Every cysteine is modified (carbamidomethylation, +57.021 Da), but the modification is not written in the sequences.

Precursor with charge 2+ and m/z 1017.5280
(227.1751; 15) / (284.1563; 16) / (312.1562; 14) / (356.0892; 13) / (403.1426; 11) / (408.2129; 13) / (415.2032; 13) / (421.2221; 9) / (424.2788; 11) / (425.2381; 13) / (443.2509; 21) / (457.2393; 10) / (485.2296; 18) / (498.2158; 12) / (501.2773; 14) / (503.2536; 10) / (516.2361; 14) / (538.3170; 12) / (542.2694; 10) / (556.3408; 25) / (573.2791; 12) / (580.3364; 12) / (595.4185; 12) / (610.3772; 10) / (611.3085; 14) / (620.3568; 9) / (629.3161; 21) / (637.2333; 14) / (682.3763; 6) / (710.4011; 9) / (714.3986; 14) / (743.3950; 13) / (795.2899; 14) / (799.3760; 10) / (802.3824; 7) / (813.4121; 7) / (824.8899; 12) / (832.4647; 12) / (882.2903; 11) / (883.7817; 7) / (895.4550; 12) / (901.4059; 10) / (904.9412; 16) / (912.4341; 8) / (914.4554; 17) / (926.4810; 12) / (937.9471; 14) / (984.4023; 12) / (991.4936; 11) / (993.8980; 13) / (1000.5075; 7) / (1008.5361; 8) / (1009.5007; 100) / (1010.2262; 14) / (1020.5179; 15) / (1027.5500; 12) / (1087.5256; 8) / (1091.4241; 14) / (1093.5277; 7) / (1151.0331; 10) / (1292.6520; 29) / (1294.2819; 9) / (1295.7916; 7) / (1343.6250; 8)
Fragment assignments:
1009.5007 → y8
1292.6520 → y11
227.1751 → b2
926.4810 → b9
991.4936 → y8-H2O
538.3170 → b5-H2O
403.1426 → int. DTGE
443.2509 → int. LIDT
Call: ILIDTGEPSVPEYISCLK (90%)
Modifications: only the fixed ones; Calculated mass: 2033.0391 Da; Error: +1.2 ppm; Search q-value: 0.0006; From protein: Endoribonuclease LACTB2 (Lactb2, Q99KR3); Protein positions: 43-60; Organism: Mus musculus

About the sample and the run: In terms of species, the sample is from Mus musculus. Recorded for this sample: material: sperm from caudal epididymis; time: 8 weeks old; multiplexed genotypes: Tmem232 knockout and wild type. The protease used was trypsin. The spectra were recorded on timsTOF Pro. The software merged each recognised isotope cluster into one peak at charge 1.